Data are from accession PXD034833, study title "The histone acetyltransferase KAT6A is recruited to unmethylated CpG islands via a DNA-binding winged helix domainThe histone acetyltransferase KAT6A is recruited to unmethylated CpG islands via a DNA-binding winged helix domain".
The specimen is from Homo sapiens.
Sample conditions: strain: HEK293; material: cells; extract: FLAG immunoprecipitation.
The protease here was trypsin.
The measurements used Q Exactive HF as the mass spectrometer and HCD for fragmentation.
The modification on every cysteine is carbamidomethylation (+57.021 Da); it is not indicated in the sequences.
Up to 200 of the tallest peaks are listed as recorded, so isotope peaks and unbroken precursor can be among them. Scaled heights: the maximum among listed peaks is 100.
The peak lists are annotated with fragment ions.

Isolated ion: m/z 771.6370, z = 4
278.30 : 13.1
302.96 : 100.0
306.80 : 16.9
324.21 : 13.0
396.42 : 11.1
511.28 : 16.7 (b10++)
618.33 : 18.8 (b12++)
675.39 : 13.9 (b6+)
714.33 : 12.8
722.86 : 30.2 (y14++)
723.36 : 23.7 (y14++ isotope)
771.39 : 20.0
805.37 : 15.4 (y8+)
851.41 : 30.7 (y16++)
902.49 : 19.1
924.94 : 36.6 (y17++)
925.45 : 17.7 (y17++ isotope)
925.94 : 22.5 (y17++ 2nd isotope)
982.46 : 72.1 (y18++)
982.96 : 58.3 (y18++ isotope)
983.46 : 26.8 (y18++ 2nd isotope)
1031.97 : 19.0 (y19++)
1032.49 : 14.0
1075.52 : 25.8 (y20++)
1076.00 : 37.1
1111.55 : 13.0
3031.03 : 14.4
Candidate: RKYGGISTASVDFEQPTRDGLGSDNIGSR [90%]
Modified residues: none
Molecular formula: C129H207N41O47
Share of listed intensity explained: 60%
Bond coverage: 8 of 28
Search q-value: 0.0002
Protein: RNA-binding protein 10 (RBM10, P98175)
Location: 836-864
Neutral mass: 3082.519 Da